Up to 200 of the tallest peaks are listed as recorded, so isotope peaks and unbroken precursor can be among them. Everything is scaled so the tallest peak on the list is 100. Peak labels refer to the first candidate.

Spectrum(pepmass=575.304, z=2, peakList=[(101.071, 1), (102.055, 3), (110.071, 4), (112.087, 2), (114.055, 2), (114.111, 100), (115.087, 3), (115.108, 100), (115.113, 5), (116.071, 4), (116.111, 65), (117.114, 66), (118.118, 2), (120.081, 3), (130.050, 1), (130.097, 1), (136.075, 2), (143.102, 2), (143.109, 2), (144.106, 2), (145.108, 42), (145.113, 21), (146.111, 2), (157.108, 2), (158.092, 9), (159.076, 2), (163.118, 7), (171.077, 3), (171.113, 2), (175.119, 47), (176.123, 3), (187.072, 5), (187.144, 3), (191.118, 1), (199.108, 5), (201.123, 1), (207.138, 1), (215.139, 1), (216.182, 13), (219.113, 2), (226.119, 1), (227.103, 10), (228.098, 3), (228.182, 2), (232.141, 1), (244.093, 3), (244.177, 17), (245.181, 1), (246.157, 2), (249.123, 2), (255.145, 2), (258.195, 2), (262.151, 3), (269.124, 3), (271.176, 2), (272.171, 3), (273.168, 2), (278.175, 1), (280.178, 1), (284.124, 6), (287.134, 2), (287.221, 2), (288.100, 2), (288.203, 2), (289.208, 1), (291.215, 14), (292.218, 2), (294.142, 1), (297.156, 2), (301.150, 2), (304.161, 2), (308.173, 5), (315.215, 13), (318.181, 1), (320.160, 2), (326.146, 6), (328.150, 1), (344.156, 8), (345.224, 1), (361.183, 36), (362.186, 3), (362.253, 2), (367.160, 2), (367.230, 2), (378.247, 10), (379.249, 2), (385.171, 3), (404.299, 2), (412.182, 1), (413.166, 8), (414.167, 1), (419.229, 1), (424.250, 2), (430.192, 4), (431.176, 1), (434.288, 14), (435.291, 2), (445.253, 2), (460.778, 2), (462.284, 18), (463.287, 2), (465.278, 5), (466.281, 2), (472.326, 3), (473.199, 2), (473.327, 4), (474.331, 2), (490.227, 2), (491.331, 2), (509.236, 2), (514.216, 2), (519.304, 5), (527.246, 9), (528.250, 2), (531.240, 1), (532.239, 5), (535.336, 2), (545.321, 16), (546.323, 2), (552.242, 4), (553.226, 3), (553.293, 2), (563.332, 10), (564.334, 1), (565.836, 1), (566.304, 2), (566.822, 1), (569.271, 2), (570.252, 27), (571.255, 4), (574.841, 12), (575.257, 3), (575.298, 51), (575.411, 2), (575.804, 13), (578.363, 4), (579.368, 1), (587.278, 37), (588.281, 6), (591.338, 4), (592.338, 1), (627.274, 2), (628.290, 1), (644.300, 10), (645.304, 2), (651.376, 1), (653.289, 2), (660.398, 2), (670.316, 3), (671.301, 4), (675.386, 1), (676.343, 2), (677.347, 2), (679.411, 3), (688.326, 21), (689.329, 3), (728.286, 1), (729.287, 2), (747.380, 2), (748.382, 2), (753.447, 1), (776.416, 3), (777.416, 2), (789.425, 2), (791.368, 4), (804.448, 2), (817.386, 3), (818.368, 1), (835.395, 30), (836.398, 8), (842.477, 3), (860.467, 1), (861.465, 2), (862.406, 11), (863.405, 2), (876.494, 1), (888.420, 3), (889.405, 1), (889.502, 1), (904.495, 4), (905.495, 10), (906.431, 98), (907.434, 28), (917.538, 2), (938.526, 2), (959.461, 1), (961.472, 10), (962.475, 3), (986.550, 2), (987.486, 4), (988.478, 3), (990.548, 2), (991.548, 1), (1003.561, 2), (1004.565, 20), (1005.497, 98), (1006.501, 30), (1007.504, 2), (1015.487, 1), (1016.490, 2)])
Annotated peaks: 114.111 tag reporter; 115.108 tag reporter; 906.431 y8; 117.114 tag reporter; 116.111 tag reporter; 175.119 y1; 145.108 intact tag; 587.278 y5; 361.183 y3; 835.395 y7; 907.434 y8+i; 570.252 y5-NH3; 688.326 y6; 462.284 b3; 244.177 b1; 545.321 b4-H2O; 434.288 a3; 216.182 a1; 315.215 b2; 563.332 b4; 227.103 PE internal; 158.092 y1-NH3; 836.398 y7+i; 413.166 PEGE internal; 344.156 y3-NH3; 284.124 PEG internal; 588.281 y5+i; 115.113 tag reporter; 187.072 EG internal; 199.108 TP internal; 671.301 y6-NH3; 571.255 y5-NH3+i; 689.329 y6+i; 888.420 y8-H2O; 176.123 y1+i; 120.081 imm(F); 385.171 TPEG internal; 362.186 y3+i; 670.316 y6-H2O; 817.386 y7-H2O; 102.055 imm(E); 112.087 imm(R-NH3); 490.227 y4; 473.199 y4-NH3; 159.076 EG-CO internal; 566.304 precursor-H2O²⁺; 569.271 y5-H2O; 287.134 y2-NH3; 789.425 b6; 287.221 a2; 546.323 b4-H2O+i; 463.287 b3+i; 219.113 AF internal; 146.111 intact tag+i; 535.336 a4; 118.118 tag reporter+i; 249.123 FT internal; 157.108 y1-H2O; 304.161 y2; 320.160 AFT internal; 171.113 TP-CO internal; 435.291 a3+i; 889.405 y8-NH3; 564.334 b4+i; 328.150 TPE internal; 245.181 b1+i; 414.167 PEGE internal+i; 191.118 AF-CO internal; 294.142 y5²⁺; 818.368 y7-NH3
Top hit: [iTRAQ4plex]-VAFTPEGER [0.99]
Modifications: an iTRAQ 4-plex tag on the N-terminus
Calculated mass: 1148.5948 Da
Intensity explained: 62%
Backbone bonds with an ion: 8 of 8
From protein: Endoplasmic reticulum chaperone BiP (Hspa5, P20029)
Precursor neutral mass: 1148.593 Da

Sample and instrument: The sample originates from Mus musculus. Experimental condition: material: sperm; itraq mix: Cmtm4 knockout and wild type. Digestion: trypsin. Instrument = Q Exactive.